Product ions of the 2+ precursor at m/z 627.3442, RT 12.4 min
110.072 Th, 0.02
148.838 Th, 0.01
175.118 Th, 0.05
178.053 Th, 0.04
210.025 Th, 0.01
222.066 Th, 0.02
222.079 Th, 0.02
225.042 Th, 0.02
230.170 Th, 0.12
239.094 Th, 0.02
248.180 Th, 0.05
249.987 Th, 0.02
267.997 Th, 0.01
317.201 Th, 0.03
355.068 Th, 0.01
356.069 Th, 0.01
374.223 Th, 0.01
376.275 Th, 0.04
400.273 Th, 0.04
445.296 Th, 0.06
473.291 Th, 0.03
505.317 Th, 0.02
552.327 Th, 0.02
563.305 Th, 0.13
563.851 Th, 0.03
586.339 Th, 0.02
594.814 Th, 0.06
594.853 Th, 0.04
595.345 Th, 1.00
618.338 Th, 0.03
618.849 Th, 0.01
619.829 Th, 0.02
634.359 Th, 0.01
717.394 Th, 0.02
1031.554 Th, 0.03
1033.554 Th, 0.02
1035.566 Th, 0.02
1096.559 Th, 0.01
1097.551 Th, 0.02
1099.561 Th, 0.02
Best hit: [TMT6plex]-SGVM[Oxidation]EEK[TMT6plex]
Reliability: strong, 90%
Elemental formula: C47[13C]8H94N10[15N]2O18S; Intensity explained: 63%; Protein match: Pyridoxal phosphate homeostasis protein (DQK91_04255, A0A6P1ZJX2); Residues the ladder does not order: none
Peak annotations:
- 230.170: cleaved tag
- 317.201: b1
- 374.223: b2
- 376.275: y1
- 445.296: a3
- 473.291: b3
- 505.317: y2
- 595.345: parent-CH4SO^2
- 618.338: parent-H2O^2
- 634.359: y3
- 717.394: y4-CH4SO

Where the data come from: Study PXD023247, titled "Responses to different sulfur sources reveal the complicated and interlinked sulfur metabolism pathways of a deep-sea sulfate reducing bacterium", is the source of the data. Taxonomy: Oceanidesulfovibrio marinus. Proteins were proteolysed with trypsin. The instrument was Q Exactive Plus, and the fragmentation method was HCD.